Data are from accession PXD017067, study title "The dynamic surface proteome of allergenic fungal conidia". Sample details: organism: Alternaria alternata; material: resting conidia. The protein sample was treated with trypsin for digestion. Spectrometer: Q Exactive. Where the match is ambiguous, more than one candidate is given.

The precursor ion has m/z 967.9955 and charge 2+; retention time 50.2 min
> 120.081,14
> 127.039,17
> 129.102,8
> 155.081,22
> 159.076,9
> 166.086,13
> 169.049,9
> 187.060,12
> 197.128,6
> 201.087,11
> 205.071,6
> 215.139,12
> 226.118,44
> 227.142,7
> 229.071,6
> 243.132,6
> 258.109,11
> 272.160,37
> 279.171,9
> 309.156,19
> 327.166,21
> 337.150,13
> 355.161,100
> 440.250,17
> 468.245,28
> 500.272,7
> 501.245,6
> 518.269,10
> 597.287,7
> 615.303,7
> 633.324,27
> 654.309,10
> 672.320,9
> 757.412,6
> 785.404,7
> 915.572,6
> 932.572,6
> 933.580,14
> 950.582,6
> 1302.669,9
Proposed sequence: TGLLDDGIKNFQPGAEIF (0.99)
Calculated monoisotopic mass: 1933.9785 Da
Precursor error: -1.1 ppm
Explained intensity: 61%
Cleavages seen: 9 of 17
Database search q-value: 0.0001
From protein: CENP-V/GFA domain-containing protein (AA0117_g12246, A0A177DCA8)
Position in protein: 102-119
Termini: one end was not made by the enzyme
Ions assigned: 120.081 (imm F), 159.076 (b2), 166.086 (y1), 226.118 (int. PGA), 258.109 (int. GAE), 272.160 (b3), 279.171 (y2), 355.161 (int. PGAE), 468.245 (int. PGAEI), 500.272 (b5), 518.269 (int. KNFQ), 597.287 (b6-H2O), 615.303 (b6), 633.324 (y6), 654.309 (b7-H2O), 672.320 (b7), 757.412 (a8), 785.404 (b8), 1302.669 (b12)